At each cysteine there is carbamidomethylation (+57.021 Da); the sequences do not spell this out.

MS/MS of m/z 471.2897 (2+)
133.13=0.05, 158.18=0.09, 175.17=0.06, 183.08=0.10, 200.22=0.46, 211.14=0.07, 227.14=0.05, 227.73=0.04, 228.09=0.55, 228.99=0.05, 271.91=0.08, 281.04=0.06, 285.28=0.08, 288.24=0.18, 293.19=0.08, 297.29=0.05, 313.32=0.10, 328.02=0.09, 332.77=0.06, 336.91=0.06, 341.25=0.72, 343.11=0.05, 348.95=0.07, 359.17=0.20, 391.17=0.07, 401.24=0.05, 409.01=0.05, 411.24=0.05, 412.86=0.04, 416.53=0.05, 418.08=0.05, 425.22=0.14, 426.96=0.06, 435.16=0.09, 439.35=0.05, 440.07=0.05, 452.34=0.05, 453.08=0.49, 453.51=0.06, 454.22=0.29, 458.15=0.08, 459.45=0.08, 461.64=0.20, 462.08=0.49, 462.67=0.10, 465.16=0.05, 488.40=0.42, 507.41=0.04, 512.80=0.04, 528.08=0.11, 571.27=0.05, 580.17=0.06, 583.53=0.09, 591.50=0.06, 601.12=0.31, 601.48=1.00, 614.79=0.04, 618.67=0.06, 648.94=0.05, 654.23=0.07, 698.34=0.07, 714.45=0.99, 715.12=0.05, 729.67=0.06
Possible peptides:
* NLLLEALR 99%
Mods: none
Formula: C42H76N12O12
Theoretical neutral mass: 940.5706 Da
Error: -6.1 ppm
Explained intensity: 56%
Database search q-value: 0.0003
Organism: Prymnesium parvum
Measured neutral mass: 940.565 Da
Stretches of unproven order: N1-L2
Peak assignments: 175.17: y1, 288.24: y2, 359.17: y3, 488.40: y4, 601.48: y5, 714.45: y6, 228.09: b2, 341.25: b3, 583.53: b5, 158.18: y1-NH3, 211.14: b2-NH3, 200.22: a2, 313.32: a3, 462.08: prec-H2O++

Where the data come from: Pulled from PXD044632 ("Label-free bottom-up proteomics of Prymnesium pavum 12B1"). Derived from Prymnesium parvum. Experimental condition: strain: 12B1; material: lyophilized cell pellet; extract: tryptic peptides (urea/SDS lysate). Proteins were subjected to digestion with trypsin. Precursors were fragmented using CID; instrument: Orbitrap Fusion. Fragment tolerance: 0.5 m/z.